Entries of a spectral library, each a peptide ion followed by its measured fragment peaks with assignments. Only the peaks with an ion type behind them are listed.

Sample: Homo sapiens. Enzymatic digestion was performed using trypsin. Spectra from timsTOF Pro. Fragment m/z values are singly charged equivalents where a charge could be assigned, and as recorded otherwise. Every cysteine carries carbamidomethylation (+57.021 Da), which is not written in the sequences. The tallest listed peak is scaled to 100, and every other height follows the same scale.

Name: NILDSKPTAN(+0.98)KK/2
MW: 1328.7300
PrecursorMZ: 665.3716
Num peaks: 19
228.134 2 b(2)
372.223 2 y(3)-H2O
390.241 3 y(3)
416.216 2 int TAN(+0.98)K
437.756 7 y(8)^2+
456.252 2 b(4)
542.802 2 y(10)-H2O^2+
543.286 1 b(5)
608.344 1 y(11)^2+
641.356 3 y(6)-H2O
659.373 27 y(6)
768.428 1 b(7)
787.467 5 y(7)
874.503 4 y(8)
972.516 2 y(9)-NH3
989.536 10 y(9)
1055.524 2 b(10)
1102.612 36 y(10)
1329.741 100 p
Chance of being right: 85%

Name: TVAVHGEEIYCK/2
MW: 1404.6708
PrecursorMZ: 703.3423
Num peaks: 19
272.156 5 b(3)
307.142 6 y(2)
452.198 4 y(3)-H2O
470.206 14 y(3)
480.295 5 a(5)
508.288 3 b(5)
583.291 6 y(4)
594.285 5 y(10)-H2O^2+
652.820 12 y(11)^2+
694.355 10 b(7)
823.398 19 b(8)
898.391 13 y(7)
899.401 13 y(7) isotope
936.477 11 b(9)
1035.459 45 y(8)
1099.540 4 b(10)
1134.526 8 y(9)
1205.561 28 y(10)
1405.680 100 p
Chance of being right: 99%

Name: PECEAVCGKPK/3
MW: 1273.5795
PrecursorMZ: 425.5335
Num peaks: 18
244.166 9 y(2)
290.080 17 int EC
359.139 17 a(3)
361.117 19 int CEA
387.136 34 b(3)
419.122 10 int ECE
429.284 31 y(4)
443.208 9 int CGKP
488.185 14 a(4)
516.178 59 b(4)
559.221 24 a(5)
569.202 5 b(5)-H2O
587.214 64 b(5)
589.315 100 y(5)
658.291 5 a(6)
686.290 11 b(6)
688.383 28 y(6)
759.428 9 y(7)
Chance of being right: 99%